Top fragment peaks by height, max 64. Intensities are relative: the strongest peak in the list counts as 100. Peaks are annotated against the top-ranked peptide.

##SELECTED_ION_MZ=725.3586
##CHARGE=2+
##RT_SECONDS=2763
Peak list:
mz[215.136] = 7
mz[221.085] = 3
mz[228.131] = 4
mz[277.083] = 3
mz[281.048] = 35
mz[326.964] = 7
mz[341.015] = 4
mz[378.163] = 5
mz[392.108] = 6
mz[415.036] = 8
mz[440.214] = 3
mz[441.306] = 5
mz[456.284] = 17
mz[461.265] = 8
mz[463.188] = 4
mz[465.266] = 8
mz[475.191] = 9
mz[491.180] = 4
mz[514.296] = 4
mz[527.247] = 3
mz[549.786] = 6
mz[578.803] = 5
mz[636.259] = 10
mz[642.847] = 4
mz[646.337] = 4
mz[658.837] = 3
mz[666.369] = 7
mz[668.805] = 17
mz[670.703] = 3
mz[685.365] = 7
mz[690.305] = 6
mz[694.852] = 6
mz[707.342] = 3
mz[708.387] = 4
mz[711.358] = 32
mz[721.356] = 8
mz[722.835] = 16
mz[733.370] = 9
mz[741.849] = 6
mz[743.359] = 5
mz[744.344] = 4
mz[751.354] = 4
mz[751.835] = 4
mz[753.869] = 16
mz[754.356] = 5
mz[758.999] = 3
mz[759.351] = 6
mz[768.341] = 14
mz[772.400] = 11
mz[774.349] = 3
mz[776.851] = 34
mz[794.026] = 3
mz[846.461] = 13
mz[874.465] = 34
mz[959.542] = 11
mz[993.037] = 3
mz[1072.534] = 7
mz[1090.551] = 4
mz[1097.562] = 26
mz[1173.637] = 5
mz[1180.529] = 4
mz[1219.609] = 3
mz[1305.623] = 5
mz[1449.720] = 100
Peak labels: y6 = 646.34 | y7 +S = 733.37 | y8 +I = 846.46 | y9 +I = 959.54 | y11 +DV = 1173.64 | b2 +M(ox)E = 277.08 | b3 +D = 392.11 | b4 +V = 491.18 | y11-17^2 = 578.80 | y12-18^2 = 642.85 | a4 = 463.19
Candidates, best first:
#1 M(ox)EDVIISPTATEK (90%)
PTMs: oxidation on M1
Elemental formula: C61H104N14O24S
Calculated monoisotopic mass: 1448.7069 Da
Backbone bonds with an ion: 6 of 12
Source protein: Large ribosomal subunit protein uL23 (rpl23, A0A1N5VYI1)
Species: Cuniculiplasma divulgatum

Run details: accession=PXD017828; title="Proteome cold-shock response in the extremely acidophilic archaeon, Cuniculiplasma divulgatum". Source organism: Cuniculiplasma divulgatum. The sample: strain: S5 (JCM 30642T); material: cells; medium: modified DSMZ medium 88. Digestion of the proteins employed trypsin.